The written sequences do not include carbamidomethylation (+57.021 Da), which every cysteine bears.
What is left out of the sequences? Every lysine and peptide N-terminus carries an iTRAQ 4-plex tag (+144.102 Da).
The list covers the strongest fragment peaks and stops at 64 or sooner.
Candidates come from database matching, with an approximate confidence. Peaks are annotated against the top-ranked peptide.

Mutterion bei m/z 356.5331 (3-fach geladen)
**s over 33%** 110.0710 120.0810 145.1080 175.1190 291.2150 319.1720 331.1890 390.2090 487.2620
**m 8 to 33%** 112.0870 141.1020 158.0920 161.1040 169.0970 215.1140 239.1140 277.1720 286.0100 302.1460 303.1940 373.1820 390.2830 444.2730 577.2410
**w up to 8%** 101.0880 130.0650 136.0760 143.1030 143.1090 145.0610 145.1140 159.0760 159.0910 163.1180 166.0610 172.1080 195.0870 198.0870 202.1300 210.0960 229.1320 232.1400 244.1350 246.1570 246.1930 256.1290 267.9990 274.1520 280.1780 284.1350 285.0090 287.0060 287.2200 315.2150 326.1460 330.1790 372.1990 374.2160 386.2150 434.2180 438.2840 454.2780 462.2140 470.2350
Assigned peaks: 110.0710 [Imm-H]; 112.0870 [Imm-R-NH3]; 141.1020 [int(PA-CO)]; 145.0610 [int(SG)]; 145.1080 [whole tag]; 158.0920 [y1-NH3]; 159.0760 [int(AS)]; 159.0910 [Imm-W]; 169.0970 [int(PA)]; 175.1190 [y1]; 215.1140 [y2-NH3]; 232.1400 [y2]; 244.1350 [y5++]; 256.1290 [int(PAS)]; 302.1460 [y3-NH3]; 303.1940 [a1]; 319.1720 [y3]; 331.1890 [b1]; 372.1990 [y4-H2O]; 373.1820 [y4-NH3]; 390.2090 [y4]; 444.2730 [b2]; 470.2350 [y5-NH3]; 487.2620 [y5]
Peptide: WIHPASGR
Reliability: 0.99
PTMs: only the fixed ones | Calculated monoisotopic mass: 1066.5794 Da | Matched intensity: 64% | Cleavages seen: 7 of 7 | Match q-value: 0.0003 | Source protein: GTP:AMP phosphotransferase AK3, mitochondrial (Ak3, Q9WTP7) | Position in protein: 129-136 | Taxon: Mus musculus

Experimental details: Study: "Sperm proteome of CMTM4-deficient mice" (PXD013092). Taxon: Mus musculus. Experimental condition: material: sperm; itraq mix: Cmtm4 knockout and wild type. The protein sample was treated with trypsin for digestion. Mass spectrometer used: Q Exactive.